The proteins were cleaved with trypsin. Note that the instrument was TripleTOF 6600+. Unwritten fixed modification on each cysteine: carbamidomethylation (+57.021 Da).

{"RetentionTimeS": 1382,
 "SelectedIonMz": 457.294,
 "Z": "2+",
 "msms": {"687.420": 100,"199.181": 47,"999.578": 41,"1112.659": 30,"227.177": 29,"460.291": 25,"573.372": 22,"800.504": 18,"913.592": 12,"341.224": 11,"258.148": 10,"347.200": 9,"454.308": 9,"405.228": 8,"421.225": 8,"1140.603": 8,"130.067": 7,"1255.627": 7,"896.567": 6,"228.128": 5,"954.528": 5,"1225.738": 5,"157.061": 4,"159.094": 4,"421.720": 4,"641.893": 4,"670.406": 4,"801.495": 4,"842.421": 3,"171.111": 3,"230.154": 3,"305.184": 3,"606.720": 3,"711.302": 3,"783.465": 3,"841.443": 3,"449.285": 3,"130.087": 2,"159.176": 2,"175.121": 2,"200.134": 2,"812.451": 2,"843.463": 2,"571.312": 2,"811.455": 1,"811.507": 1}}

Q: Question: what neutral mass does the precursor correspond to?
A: First m/z − 1.00728, then × 2: 912.573 Da.

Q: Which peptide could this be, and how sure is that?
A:
* ILNLLTAR, probability 0.99

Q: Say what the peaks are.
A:
| m/z | ion |
|---|---|
| 175.121 | y1 |
| 199.181 | a2 |
| 227.177 | b2 |
| 341.224 | b3 |
| 347.200 | y3 |
| 454.308 | b4 |
| 460.291 | y4 |
| 573.372 | y5 |
| 670.406 | y6-NH3 |
| 687.420 | y6 |
| 783.465 | y7-NH3 |
| 800.504 | y7 |
| 913.592 | parent |

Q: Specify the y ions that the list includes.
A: y1, y3, y4, y5, y6 and y7.

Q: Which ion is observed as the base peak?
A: m/z 687.420 is due to y6, that is, the last 6 residues (NLLTAR), charge 1+.

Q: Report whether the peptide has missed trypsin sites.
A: Missed cleavages: none.